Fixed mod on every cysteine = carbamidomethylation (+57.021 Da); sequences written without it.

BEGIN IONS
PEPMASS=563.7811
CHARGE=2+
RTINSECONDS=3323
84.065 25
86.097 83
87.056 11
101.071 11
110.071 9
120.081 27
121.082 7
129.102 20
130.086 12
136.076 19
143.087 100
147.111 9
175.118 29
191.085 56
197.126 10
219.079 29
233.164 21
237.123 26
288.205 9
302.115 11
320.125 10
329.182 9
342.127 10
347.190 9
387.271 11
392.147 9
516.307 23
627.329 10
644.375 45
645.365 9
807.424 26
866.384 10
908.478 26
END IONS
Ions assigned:
86.10	immonium L/I
101.07	immonium Q
136.08	immonium Y
175.12	y1
191.09	a2
219.08	b2
288.21	y2
302.12	b3-H2O
320.13	b3
387.27	y3
516.31	y4
644.38	y5
807.42	y6
908.48	y7
Best match: AM(ox)TYQEVLR (80%) / SMTYQEVLR (10%)

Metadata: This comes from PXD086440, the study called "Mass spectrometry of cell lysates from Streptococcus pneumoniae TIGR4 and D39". Species in the dataset: Streptococcus pneumoniae TIGR4 and Streptococcus pneumoniae D39. The sample: strain: TIGR4; genotype: wild type; material: cell lysate; extract: size-exclusion fractions 4-5, >10 kDa, SDS-PAGE band. The protease here was trypsin. The instrument was Q Exactive HF.